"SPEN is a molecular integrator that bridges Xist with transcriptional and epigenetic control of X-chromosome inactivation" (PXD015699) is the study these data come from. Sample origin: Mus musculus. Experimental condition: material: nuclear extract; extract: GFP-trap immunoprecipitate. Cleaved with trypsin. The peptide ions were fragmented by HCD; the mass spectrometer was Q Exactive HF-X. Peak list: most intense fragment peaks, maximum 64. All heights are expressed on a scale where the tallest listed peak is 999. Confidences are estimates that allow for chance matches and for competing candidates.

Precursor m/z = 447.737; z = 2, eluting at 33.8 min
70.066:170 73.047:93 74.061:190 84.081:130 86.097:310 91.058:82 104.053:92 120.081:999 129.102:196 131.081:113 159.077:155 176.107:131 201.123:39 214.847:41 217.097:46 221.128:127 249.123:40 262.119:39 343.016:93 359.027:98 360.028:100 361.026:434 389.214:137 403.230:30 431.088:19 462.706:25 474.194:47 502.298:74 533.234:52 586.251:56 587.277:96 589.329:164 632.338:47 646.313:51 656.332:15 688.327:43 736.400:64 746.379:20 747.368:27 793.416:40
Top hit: TGFSLGGQK
How sure: 99%
Also possible: none
PTMs: none; Formula: C39H63N11O13; Monoisotopic mass: 893.4607 Da; Matched intensity: 55%; Bonds covered: 5 of 8; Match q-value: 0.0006; Species: Mus musculus; Precursor neutral mass: 893.459 Da; Order not shown by the fragments: G6-K9
Assigned peaks:
m/z 74.06: a1
m/z 84.08: imm. K-NH3
m/z 86.10: imm. L/I
m/z 120.08: imm. F
m/z 129.10: y1-H2O
m/z 131.08: a2
m/z 159.08: b2
m/z 201.12: int. SL
m/z 389.21: y4
m/z 502.30: y5
m/z 589.33: y6
m/z 736.40: y7
m/z 793.42: y8